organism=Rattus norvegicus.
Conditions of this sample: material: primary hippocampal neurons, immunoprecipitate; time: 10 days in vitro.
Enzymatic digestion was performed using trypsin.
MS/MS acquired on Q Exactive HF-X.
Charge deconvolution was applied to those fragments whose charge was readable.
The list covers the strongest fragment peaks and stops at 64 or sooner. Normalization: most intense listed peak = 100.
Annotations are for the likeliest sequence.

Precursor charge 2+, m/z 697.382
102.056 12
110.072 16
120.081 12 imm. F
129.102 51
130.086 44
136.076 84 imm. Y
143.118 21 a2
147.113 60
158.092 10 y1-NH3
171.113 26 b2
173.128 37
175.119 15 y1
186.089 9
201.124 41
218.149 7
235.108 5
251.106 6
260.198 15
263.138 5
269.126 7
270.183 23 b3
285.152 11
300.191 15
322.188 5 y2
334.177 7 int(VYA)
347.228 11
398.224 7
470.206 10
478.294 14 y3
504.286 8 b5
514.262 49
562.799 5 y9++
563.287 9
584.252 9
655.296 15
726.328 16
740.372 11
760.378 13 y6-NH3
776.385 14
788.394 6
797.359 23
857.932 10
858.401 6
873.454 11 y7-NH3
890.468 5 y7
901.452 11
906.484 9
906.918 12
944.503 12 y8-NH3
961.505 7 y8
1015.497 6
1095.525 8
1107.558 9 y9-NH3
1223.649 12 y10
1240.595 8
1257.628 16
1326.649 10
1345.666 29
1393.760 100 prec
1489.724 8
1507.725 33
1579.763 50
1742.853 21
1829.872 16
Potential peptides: {"GIVYAISPDRFR": "firm, 99%"}
Chemical formula: C64H100N18O17
Calculated mass: 1392.7514 Da
Matched intensity: 34%
Order not fixed by the main ion series: G1-I2, I6-D9